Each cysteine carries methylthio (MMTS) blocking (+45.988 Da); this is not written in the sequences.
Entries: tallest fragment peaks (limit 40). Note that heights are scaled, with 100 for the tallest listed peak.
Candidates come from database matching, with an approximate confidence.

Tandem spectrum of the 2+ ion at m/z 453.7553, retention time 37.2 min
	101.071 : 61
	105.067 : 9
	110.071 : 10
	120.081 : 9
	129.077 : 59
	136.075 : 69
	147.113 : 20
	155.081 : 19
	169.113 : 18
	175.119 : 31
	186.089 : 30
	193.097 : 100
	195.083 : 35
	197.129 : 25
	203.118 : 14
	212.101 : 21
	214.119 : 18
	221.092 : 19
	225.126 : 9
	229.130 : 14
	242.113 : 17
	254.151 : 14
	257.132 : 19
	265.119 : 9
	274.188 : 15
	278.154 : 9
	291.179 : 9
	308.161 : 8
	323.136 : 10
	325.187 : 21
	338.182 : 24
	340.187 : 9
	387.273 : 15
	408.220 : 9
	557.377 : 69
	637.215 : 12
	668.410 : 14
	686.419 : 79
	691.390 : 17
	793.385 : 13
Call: GYEGLIVR
P(correct): 0.99
Mods: none; Elemental formula: C41H67N11O12; Theoretical neutral mass: 905.4971 Da; Share of listed intensity explained: 42%; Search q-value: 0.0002; Neutral mass: 905.496 Da; Order taken from the database: G1-Y2, G4-L5
Explained peaks: 175.119: y1; 274.188: y2; 387.273: y3; 557.377: y5; 686.419: y6; 221.092: b2; 668.410: y6-H2O; 193.097: a2; 136.075: imm Y

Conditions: The sample is from Acipenser baerii. Comparative proteomic study of eggs and ovarian fluid collected from the same five hormonally stimulated Siberian sturgeon females in the spawning season. The aim was to characterise the protein composition of both materials and identify differentially abundant proteins and their functions. The digest was prepared with trypsin. Measurements were performed with Orbitrap Exploris 480 as the instrument.